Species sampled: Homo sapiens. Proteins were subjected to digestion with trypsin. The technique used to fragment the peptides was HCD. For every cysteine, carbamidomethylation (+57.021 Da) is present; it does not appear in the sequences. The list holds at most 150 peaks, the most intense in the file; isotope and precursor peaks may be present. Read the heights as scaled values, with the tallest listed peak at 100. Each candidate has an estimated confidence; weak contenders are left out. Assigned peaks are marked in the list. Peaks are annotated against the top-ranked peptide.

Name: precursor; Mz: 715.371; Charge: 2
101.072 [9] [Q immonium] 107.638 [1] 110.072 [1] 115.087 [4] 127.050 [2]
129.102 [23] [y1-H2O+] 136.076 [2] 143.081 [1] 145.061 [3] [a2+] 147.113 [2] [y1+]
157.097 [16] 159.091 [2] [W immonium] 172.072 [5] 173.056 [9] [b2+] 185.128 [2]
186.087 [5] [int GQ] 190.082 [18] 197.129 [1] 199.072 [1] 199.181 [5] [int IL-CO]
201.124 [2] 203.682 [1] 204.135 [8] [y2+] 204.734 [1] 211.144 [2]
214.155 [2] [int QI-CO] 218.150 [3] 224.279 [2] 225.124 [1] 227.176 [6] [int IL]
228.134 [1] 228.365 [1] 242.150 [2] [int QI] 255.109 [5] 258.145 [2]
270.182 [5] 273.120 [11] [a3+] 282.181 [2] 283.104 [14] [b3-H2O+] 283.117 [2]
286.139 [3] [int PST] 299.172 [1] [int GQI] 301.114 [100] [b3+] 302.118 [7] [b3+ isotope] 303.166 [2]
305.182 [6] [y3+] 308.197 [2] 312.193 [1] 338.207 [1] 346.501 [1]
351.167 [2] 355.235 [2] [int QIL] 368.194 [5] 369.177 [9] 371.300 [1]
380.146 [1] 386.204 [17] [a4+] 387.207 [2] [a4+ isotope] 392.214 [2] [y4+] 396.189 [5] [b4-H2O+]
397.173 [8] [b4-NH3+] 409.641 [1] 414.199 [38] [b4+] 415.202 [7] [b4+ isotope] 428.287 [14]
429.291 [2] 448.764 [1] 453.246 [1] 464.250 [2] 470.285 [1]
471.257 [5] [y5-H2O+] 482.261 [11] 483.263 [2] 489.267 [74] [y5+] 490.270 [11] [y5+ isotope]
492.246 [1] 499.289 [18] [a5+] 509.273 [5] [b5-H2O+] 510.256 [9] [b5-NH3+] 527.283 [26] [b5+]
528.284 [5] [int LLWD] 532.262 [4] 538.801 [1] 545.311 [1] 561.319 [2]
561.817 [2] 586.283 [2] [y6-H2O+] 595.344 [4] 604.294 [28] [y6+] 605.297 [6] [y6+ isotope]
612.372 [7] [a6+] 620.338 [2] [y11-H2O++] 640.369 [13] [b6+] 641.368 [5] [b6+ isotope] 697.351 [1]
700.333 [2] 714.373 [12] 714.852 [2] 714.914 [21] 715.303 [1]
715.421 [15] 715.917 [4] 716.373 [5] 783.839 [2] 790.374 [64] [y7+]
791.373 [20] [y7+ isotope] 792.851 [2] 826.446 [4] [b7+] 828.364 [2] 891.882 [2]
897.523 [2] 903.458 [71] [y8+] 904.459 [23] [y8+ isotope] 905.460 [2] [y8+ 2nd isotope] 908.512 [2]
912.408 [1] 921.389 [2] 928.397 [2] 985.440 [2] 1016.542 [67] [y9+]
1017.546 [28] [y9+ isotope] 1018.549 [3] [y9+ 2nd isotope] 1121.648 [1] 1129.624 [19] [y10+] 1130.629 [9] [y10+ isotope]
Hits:
1. N(deam)GQILLWDPSTGK - very likely, 95%
Explained intensity: 77%
Bond coverage: 11 of 12
From protein: Notchless protein homolog 1 (NLE1, Q9NVX2)
Position in protein: 177-189
Organism: Homo sapiens
Measured neutral mass: 1428.727 Da
Order not shown by the fragments: N1-G2